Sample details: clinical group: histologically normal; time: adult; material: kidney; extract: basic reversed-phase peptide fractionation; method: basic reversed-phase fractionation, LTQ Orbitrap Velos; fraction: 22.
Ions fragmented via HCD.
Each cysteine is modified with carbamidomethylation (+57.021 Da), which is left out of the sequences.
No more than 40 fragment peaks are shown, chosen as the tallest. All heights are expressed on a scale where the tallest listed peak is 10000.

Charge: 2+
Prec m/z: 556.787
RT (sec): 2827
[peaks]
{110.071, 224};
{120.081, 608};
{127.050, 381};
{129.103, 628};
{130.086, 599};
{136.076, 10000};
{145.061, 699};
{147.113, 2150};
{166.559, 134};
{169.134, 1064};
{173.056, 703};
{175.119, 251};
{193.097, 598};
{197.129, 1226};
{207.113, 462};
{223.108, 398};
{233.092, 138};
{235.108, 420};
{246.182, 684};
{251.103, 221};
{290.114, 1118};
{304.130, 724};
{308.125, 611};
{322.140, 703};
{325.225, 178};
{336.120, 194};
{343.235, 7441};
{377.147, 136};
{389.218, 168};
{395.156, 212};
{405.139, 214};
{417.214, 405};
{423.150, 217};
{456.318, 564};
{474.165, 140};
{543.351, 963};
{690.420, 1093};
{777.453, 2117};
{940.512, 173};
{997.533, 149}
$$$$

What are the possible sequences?
N[+0.9840]GYSFSIPVK [0.99]

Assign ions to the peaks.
{"147.11": "y1+", "246.18": "y2+", "343.24": "y3+", "456.32": "y4+", "543.35": "y5+", "690.42": "y6+", "777.45": "y7+", "940.51": "y8+", "997.53": "y9+", "173.06": "b2+", "336.12": "b3+", "423.15": "b4+", "129.10": "y1-H2O+", "130.09": "y1-NH3+", "325.23": "y3-H2O+", "405.14": "b4-H2O+", "145.06": "a2+", "308.13": "a3+", "395.16": "a4+", "169.13": "internal-PV-CO", "197.13": "internal-PV", "207.11": "internal-SF-CO", "223.11": "internal-YS-CO", "233.09": "internal-YS-H2O", "235.11": "internal-SF", "251.10": "internal-YS", "304.13": "internal-SFS-H2O", "322.14": "internal-SFS", "120.08": "immonium F", "136.08": "immonium Y"}

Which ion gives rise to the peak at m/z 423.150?
m/z 423.150 is assigned as b4+, that is, the first 4 residues (NGYS), charge 1+.

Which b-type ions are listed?
b2, b3 and b4.

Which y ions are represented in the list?
y1, y2, y3, y4, y5, y6, y7, y8 and y9.